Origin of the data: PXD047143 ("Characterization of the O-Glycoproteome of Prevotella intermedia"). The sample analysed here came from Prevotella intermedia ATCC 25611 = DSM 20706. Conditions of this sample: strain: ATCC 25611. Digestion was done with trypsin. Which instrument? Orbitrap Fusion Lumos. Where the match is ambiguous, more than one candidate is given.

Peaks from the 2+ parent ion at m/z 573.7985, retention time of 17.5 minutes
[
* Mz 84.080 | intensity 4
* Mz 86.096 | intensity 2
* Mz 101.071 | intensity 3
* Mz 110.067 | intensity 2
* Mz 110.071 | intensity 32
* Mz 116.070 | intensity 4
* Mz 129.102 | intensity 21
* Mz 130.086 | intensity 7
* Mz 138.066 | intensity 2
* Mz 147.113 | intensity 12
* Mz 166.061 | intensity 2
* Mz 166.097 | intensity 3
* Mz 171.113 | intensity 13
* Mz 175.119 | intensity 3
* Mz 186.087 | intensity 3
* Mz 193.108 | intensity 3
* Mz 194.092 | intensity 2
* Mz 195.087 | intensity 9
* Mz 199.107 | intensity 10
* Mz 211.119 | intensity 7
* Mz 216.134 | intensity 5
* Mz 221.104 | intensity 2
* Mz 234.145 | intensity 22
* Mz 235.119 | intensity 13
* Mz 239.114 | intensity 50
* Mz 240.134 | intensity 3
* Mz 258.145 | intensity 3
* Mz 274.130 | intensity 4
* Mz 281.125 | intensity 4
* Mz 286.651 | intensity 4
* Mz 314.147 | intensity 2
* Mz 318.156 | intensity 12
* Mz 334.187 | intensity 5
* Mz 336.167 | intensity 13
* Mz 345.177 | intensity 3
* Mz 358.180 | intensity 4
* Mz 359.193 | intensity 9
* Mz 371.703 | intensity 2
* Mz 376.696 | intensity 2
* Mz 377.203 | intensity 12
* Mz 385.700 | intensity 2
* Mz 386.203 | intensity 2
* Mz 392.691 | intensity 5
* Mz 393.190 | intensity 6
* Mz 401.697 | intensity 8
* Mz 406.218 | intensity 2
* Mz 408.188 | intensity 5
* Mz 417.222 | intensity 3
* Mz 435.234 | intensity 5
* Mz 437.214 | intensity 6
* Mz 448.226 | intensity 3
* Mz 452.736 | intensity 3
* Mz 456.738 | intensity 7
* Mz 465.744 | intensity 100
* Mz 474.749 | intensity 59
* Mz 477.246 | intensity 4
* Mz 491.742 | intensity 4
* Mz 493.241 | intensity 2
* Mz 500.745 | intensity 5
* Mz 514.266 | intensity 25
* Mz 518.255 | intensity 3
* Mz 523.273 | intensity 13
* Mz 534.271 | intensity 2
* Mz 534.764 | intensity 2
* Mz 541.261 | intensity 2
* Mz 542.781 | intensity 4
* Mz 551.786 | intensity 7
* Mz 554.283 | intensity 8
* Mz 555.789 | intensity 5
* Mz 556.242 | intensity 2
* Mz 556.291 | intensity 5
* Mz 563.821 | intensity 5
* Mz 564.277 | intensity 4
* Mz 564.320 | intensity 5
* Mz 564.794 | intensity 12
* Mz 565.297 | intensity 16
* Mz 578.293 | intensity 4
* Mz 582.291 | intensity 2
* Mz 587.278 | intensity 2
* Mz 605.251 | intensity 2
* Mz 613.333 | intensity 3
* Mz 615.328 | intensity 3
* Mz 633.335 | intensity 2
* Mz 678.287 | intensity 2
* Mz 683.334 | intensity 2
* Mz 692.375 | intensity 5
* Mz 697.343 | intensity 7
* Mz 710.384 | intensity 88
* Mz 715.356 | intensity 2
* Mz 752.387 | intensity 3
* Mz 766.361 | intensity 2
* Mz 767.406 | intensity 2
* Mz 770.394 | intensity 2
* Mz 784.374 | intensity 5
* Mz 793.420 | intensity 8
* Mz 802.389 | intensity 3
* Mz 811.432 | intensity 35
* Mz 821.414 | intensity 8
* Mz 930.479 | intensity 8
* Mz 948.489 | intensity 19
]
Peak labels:
- imm K-NH3, 84.08
- imm H, 110.07
- y(1)-H2O+, 129.10
- y(1)-NH3+, 130.09
- y(1)+, 147.11
- a(2)+, 171.11
- b(2)+, 199.11
- internal-HT-CO, 211.12
- y(2)-H2O+, 216.13
- internal-HT-H2O, 221.10
- y(2)+, 234.15
- internal-PH, 235.12
- internal-HT, 239.11
- internal-HE(+14.02), 281.13
- b(3)-H2O+, 318.16
- internal-PVH, 334.19
- b(3)+, 336.17
- y(3)-H2O+, 359.19
- b(7)-H2O++, 376.70
- y(3)+, 377.20
- b(7)++, 385.70
- y(7)++, 406.22
- internal-HTPV, 435.23
- b(4)+, 437.21
- b(8)-H2O++, 448.23
- y(8)-H2O++, 465.74
- y(8)++, 474.75
- internal-PVHE(+14.02), 477.25
- b(9)-H2O++, 491.74
- b(9)++, 500.75
- y(4)+, 514.27
- y(9)++, 523.27
- b(5)+, 534.27
- internal-PVHE(+14.02)S, 564.28
- precursor-H2O++, 564.79
- precursor-H2O++ 13C, 565.30
- y(5)+, 613.33
- b(6)-H2O+, 615.33
- b(6)+, 633.34
- y(6)-H2O+, 692.38
- y(6)+, 710.38
- b(7)-H2O+, 752.39
- b(7)+, 770.39
- y(7)-H2O+, 793.42
- y(7)+, 811.43
- y(8)-H2O+, 930.48
- y(8)+, 948.49
Peptide call: TPHTPVHE(+14.02)SK (prob. 90%)
Modified residues: methylation on E8 | Molecular formula: C50H79N15O16 | Calculated mass: 1145.5829 Da | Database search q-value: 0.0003 | Organism: Prevotella intermedia | Observed mass: 1145.582 Da | Stretches of unproven order: none